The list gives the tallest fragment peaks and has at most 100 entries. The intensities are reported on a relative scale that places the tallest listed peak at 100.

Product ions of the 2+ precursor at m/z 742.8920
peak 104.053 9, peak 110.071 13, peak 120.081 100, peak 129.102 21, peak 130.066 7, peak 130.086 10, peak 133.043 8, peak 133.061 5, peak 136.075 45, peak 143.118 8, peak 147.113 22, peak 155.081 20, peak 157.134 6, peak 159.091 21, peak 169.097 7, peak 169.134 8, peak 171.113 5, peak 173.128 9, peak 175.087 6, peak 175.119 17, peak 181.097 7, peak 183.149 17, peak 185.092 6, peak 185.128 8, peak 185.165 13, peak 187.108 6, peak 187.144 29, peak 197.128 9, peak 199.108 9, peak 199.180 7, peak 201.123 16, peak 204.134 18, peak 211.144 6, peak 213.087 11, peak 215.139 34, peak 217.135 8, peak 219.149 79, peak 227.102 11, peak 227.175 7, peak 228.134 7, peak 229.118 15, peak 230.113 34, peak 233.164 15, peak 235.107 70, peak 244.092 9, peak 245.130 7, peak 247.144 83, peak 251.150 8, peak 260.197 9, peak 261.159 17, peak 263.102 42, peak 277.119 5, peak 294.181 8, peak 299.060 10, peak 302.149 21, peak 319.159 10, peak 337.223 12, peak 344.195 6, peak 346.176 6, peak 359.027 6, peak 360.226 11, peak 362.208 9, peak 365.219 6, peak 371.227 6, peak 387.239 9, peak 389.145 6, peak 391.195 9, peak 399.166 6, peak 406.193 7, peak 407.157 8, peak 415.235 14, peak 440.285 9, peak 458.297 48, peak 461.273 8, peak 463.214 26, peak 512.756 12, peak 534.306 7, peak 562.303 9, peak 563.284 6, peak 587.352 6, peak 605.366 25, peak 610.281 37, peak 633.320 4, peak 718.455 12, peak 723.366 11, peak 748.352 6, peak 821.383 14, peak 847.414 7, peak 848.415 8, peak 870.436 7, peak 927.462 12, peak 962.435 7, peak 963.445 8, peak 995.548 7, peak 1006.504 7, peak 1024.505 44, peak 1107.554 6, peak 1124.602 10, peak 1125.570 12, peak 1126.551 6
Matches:
1) VFITPGFIFGSN[Deamidated]GK, 99%
Mods: deamidation on N12; Chemical formula: C72H105N15O19; Calculated monoisotopic mass: 1483.7711 Da; Error: -1.1 ppm; Share of listed intensity explained: 41%; Bond coverage: 12 of 13; Order not fixed by the main ion series: V1-F2
Fragment ions: imm F = 120.08 | b2 = 247.14 | a2 = 219.15 | y10 = 1024.51 | y6 = 610.28 | y5 = 463.21 | y1 = 147.11 | int PGF = 302.15 | y1-H2O = 129.10 | y2 = 204.13 | int PGFI = 415.24 | y10++ = 512.76 | y11 = 1125.57 | y9 = 927.46 | b3 = 360.23 | y7 = 723.37 | y3 = 319.16 | y1-NH3 = 130.09 | int PGFIF = 562.30 | int FIT = 362.21 | int FGSN[Deamidated] = 407.16 | b4 = 461.27 | y10-H2O = 1006.50 | y8 = 870.44 | y4 = 406.19 | y11-H2O = 1107.55 | y2-NH3 = 187.11 | int FIT-H2O = 344.20 | y11++ = 563.28

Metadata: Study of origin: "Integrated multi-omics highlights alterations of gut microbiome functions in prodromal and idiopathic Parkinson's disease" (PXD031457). Sample details: organism: human gut metagenome; material: feces. Digest: trypsin. Note that the instrument was Q Exactive HF.